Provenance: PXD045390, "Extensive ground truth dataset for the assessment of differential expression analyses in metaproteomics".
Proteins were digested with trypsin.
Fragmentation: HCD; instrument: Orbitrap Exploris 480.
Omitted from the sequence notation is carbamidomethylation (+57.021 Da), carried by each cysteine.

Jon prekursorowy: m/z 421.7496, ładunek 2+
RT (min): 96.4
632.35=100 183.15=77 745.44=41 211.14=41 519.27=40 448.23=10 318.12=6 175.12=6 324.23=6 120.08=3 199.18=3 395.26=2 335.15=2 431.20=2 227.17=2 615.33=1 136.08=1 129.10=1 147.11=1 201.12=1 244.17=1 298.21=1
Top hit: PLLAICR
Chance of being right: 50%
Next best: PILAICR, probability 50%
Leucine and isoleucine cannot be told apart here.
Annotation for the leading candidate:
ion	m/z
y1 +R	175.12
y2 +C	335.15
y3 +I	448.23
y4 +A	519.27
y5 +L	632.35
y6 +L	745.44
b2 +PL	211.14
b3 +L	324.23
b4 +A	395.26
y2-17	318.12
y3-17	431.20
y5-17	615.33
a2	183.15
int LL-28	199.18
int LL	227.17
int LLA	298.21